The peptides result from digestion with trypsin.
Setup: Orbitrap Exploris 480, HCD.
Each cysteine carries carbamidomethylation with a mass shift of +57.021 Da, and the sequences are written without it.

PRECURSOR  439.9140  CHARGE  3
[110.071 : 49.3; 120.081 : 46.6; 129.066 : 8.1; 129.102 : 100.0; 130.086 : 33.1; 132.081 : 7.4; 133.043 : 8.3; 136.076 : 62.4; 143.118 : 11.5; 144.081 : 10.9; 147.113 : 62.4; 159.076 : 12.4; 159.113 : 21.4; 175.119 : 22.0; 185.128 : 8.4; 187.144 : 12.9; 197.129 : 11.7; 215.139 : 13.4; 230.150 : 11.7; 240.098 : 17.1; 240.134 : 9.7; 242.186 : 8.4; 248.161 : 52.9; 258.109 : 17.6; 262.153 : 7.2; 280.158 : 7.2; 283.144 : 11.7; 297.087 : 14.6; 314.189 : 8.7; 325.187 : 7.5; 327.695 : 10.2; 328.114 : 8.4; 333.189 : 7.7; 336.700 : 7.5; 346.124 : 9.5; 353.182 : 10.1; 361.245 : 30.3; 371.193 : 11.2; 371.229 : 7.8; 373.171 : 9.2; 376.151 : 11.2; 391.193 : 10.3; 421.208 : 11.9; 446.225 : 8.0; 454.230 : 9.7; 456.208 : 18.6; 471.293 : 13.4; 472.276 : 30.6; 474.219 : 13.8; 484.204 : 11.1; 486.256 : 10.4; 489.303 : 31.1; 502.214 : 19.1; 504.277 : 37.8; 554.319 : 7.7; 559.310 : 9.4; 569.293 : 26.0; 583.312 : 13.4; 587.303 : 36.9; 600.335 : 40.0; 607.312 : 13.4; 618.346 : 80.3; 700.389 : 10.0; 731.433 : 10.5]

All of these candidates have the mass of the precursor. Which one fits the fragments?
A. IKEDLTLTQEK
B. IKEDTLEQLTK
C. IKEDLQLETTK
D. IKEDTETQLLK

Answer B: IKEDTLEQLTK. The number of matched b and y ions is 6 for A, 11 for B, 5 for C and 7 for D.

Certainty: secure
Fragment annotation: 129.102: y1-H2O, 130.086: y1-NH3, 147.113: y1, 230.150: y2-H2O, 242.186: b2, 248.161: y2, 328.114: internal-EDT-H2O, 346.124: internal-EDT, 353.182: internal-LEQ-H2O, 361.245: y3, 371.193: internal-LEQ, 371.229: b3, 373.171: internal-KED, 471.293: y4-H2O, 472.276: y4-NH3, 474.219: internal-KEDT, 486.256: b4, 489.303: y4, 559.310: a5, 569.293: b5-H2O, 587.303: b5, 600.335: y5-H2O, 618.346: y5, 700.389: b6, 731.433: y6